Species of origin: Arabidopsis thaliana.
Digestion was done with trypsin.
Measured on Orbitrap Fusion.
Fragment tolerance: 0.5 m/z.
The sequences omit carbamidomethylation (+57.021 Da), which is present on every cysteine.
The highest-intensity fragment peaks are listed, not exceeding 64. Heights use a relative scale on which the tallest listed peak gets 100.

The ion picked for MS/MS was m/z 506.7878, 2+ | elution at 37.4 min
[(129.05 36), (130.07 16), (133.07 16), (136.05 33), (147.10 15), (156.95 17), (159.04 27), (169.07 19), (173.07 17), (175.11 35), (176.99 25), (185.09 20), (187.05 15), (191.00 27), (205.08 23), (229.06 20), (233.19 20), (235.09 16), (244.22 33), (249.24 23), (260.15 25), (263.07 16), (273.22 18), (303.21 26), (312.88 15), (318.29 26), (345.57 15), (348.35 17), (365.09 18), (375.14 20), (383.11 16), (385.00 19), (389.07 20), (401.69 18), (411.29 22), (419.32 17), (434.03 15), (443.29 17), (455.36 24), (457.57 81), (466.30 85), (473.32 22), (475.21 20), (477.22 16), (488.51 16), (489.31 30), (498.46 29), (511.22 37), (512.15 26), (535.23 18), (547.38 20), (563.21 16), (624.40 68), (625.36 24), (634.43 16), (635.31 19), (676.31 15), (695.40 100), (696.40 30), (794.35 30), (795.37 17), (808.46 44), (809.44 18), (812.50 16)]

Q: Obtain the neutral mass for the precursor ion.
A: 1011.561 Da; that is (m/z − 1.00728) times 2.

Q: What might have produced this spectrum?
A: GFLAIQAHR
Confidence: 0.99

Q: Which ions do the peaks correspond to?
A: 175.11 [y1], 187.05 [b2-H2O], 205.08 [b2], 312.88 [y5 2+], 318.29 [b3], 348.35 [y6 2+], 383.11 [y3], 511.22 [y4], 624.40 [y5], 625.36 [y5 iso1], 695.40 [y6], 696.40 [y6 iso1], 808.46 [y7], 809.44 [y7 iso1]